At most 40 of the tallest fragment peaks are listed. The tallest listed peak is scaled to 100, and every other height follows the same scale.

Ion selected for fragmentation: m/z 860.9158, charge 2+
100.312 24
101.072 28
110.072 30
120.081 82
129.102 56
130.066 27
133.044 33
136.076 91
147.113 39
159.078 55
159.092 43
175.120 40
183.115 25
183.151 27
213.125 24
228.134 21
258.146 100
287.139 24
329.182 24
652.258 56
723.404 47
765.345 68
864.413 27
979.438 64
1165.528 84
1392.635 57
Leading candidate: TGVAGGLWDVLSC[Carbamidomethyl]EEK
Confidence: 99%
Chemical formula: C74H117N19O26S; Precursor mass error: +1.9 ppm; Cleavages seen: 9 of 15; Protein match: Macrophage mannose receptor 1 (Mrc1, Q61830); Residues: 605-620; Taxon: Mus musculus; Neutral mass: 1719.817 Da
Peak labels:
129.102: y1-H2O
133.044: imm. C(cam)
147.113: y1
159.078: b2
159.092: imm. W
228.134: internal-GVA
258.146: b3
329.182: b4
652.258: y5
765.345: y6
864.413: y7
979.438: y8
1165.528: y9
1392.635: y12

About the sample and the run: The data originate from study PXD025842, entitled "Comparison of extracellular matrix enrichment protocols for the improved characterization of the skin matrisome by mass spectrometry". Sample species: Mus musculus. Sample conditions: material: back skin; extract: enzymatic decellularization (phospholipase A2). The peptides come from proteins digested with trypsin. These spectra were measured on Q Exactive HF.